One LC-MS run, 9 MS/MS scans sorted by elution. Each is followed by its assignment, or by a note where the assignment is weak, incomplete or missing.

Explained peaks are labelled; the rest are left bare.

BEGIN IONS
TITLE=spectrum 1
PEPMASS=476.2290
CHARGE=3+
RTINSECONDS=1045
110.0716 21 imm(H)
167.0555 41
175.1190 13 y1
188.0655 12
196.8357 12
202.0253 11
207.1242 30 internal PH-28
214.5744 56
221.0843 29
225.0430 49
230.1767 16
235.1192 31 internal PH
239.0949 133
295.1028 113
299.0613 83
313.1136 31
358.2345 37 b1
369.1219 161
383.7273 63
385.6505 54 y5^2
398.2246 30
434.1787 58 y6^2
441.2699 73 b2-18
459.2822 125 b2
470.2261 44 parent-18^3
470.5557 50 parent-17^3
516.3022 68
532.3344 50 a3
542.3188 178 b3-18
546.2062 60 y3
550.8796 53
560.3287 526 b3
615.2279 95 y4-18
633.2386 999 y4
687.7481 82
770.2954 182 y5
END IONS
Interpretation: [+229.1629]-QTTPHSQY[+79.9663]R, 0.99
Modified residues: a TMT 6/10/11-plex tag on the N-terminus and phosphorylation on Y8; Precursor mass error: +3.3 ppm; Neutral mass: 1425.665 Da

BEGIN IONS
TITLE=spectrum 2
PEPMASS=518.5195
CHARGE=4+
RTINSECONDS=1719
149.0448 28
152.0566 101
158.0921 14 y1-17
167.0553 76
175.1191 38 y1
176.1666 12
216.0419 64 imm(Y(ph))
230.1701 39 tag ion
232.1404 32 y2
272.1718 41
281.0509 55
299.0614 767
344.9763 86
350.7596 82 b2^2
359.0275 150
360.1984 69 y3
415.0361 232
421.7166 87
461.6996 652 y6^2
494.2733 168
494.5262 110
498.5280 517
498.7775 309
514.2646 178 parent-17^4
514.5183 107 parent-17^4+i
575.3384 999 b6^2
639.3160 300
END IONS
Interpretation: [+229.1629]-K[+229.1629]IYNGDY[+79.9663]YRQGR, 0.55; else [+229.1629]-K[+229.1629]IYNGDYY[+79.9663]RQGR, 0.30
Localization is not certain.
Neutral mass: 2070.049 Da

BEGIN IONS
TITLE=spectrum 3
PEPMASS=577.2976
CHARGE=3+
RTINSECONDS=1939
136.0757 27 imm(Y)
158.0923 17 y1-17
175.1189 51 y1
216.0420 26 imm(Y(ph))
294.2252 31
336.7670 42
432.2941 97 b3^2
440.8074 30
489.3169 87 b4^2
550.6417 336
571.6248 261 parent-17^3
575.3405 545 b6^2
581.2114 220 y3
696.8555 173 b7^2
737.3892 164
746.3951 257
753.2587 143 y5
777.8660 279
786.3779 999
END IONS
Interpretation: [+229.1629]-K[+229.1629]IYNGDY[+79.9663]YR, 0.75; else [+229.1629]-K[+229.1629]IYNGDYY[+79.9663]R, 0.25
Localization is not certain.
Neutral mass: 1728.871 Da

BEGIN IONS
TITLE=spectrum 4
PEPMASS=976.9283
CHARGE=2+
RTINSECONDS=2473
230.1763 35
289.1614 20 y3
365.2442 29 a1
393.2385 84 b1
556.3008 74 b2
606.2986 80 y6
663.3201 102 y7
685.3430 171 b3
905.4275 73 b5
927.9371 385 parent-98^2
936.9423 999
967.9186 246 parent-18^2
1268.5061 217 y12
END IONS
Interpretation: [+229.1629]-YYEGYY[+79.9663]AAGPGYGGR, 0.95
Modified residues: a TMT 6/10/11-plex tag on the N-terminus and phosphorylation on Y6; Precursor mass error: +3.9 ppm; Neutral mass: 1951.842 Da

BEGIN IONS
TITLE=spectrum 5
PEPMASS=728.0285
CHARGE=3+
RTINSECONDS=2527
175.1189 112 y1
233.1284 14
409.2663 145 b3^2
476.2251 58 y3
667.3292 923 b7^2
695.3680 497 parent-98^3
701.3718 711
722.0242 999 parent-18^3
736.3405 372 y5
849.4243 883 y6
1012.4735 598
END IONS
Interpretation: [+229.1629]-K[+229.1629]TEGTY[+79.9663]DLPYWDR, 0.85
Modified residues: a TMT 6/10/11-plex tag on the N-terminus, a TMT 6/10/11-plex tag on K1 and phosphorylation on Y6; Precursor mass error: +4.0 ppm; Neutral mass: 2181.064 Da

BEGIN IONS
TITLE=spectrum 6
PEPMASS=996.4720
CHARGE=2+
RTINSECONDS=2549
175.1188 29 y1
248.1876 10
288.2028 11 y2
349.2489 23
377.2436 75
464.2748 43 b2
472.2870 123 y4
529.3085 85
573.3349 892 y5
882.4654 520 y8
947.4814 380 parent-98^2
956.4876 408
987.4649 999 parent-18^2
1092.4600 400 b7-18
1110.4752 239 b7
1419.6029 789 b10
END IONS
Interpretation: [+229.1629]-FSTY[+79.9663]SQSPPDTPSLR, 0.95
Modified residues: a TMT 6/10/11-plex tag on the N-terminus and phosphorylation on Y4; Precursor mass error: +2.7 ppm; Neutral mass: 1990.929 Da

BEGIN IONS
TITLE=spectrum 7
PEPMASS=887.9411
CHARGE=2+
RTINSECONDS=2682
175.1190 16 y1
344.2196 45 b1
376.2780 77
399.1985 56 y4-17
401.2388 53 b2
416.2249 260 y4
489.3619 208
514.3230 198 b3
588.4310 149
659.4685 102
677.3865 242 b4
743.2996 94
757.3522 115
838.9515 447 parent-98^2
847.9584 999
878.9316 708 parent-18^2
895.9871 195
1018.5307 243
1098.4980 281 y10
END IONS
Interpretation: [+229.1629]-NGLYPAY[+79.9663]TGLPGSR, 0.65; else [+229.1629]-NGLY[+79.9663]PAYTGLPGSR, 0.20
Localization is not certain.
Neutral mass: 1773.868 Da

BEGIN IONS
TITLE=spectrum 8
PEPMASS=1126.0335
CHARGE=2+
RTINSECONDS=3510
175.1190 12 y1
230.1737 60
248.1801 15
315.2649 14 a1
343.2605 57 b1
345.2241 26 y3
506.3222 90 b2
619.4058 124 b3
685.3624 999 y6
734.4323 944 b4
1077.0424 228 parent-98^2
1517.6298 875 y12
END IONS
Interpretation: [+229.1629]-IYIDPFTY[+79.9663]EDPNEAVR, 0.85
Modified residues: a TMT 6/10/11-plex tag on the N-terminus and phosphorylation on Y8; Precursor mass error: +3.4 ppm; Neutral mass: 2250.052 Da

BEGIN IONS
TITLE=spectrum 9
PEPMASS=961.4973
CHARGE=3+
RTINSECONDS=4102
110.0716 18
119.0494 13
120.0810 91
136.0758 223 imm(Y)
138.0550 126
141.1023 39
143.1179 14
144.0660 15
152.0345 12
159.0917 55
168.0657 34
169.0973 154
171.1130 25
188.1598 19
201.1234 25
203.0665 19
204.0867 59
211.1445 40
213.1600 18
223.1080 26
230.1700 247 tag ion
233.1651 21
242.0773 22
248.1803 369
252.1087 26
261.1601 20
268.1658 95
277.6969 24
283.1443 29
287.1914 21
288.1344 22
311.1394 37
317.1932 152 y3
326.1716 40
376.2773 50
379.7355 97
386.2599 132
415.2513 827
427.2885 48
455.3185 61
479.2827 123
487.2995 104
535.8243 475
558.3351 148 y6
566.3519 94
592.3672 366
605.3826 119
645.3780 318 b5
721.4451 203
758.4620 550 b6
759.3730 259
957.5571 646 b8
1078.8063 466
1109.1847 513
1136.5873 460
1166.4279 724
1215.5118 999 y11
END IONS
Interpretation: [+229.1629]-AVSSAIAQLLGEVAQGNENY[+79.9663]AGIAAR, 0.90
Modified residues: a TMT 6/10/11-plex tag on the N-terminus and phosphorylation on Y20; Precursor mass error: +5.6 ppm; Neutral mass: 2881.470 Da

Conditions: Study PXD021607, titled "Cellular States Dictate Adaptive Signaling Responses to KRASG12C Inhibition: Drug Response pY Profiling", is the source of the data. Sample origin: Homo sapiens. Recorded for this sample: material: KRAS G12C lung cancer cell lines; genotype: KRAS G12C; extract: phosphotyrosine peptide enrichment (anti-pY-1000 and IMAC). Proteins were proteolysed with trypsin. Source instrument: Q Exactive.